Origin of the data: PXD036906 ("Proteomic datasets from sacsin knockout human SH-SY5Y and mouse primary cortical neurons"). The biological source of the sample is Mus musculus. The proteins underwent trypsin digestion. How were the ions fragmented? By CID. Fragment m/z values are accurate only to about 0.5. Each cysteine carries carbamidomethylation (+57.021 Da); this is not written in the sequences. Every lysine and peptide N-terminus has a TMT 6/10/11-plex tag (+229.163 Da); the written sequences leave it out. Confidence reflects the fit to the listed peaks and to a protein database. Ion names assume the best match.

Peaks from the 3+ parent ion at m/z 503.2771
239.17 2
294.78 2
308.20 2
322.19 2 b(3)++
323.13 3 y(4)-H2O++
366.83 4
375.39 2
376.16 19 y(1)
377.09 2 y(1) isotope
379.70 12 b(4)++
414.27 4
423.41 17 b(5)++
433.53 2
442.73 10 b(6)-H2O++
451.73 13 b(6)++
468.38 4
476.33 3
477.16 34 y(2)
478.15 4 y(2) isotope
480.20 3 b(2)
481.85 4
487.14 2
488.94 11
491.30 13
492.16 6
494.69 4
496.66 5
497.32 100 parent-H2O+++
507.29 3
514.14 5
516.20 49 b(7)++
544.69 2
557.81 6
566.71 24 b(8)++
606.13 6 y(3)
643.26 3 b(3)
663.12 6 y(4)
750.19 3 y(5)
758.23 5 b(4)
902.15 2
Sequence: HLYDSGETK
Reliability: confident
Theoretical neutral mass: 1506.8084 Da | Precursor error: +0.7 ppm | Explained intensity: 78% | Species: Mus musculus | Precursor neutral mass: 1506.809 Da